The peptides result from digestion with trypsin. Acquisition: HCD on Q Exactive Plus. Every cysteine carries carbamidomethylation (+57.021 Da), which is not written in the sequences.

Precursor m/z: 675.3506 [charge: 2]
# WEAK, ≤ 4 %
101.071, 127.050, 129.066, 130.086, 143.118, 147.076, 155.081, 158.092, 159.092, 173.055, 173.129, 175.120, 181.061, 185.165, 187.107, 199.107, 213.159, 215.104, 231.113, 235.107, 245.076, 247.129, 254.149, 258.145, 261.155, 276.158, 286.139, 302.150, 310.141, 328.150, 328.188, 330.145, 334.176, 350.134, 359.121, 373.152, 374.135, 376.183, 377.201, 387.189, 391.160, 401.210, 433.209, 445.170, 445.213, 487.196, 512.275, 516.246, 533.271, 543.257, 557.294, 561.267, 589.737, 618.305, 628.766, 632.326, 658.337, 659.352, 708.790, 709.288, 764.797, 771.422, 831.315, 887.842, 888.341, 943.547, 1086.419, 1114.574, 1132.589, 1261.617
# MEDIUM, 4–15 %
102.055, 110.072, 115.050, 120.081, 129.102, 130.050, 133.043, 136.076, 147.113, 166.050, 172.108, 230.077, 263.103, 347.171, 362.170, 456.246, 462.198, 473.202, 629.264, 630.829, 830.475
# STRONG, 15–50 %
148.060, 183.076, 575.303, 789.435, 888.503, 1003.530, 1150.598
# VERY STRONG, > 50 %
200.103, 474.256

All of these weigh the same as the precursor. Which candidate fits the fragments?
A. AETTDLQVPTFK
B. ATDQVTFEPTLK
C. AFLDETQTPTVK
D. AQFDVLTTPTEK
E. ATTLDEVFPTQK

Answer: D, AQFDVLTTPTEK.

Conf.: 0.99
Labelled peaks:
* 147.113 = y1
* 276.158 = y2
* 377.201 = y3
* 474.256 = y4
* 575.303 = y5
* 789.435 = y7
* 888.503 = y8
* 1003.530 = y9
* 1150.598 = y10
* 200.103 = b2
* 347.171 = b3
* 462.198 = b4
* 561.267 = b5
* 129.102 = y1-H2O
* 130.086 = y1-NH3
* 258.145 = y2-H2O
* 456.246 = y4-H2O
* 557.294 = y5-H2O
* 658.337 = y6-H2O
* 771.422 = y7-H2O
* 1132.589 = y10-H2O
* 630.829 = y11-H2O++
* 183.076 = b2-NH3
* 330.145 = b3-NH3
* 445.170 = b4-NH3
* 543.257 = b5-H2O
* 172.108 = a2
* 533.271 = a5
* 185.165 = int VL-CO
* 187.107 = int DV-CO
* 199.107 = int TP
* 213.159 = int VL
* 215.104 = int DV
* 235.107 = int FD-CO
* 263.103 = int FD
* 310.141 = int PTE-H2O
* 328.150 = int PTE
* 328.188 = int DVL
* 362.170 = int FDV
* 391.160 = int QFD
* 101.071 = imm Q
* 102.055 = imm E
* 120.081 = imm F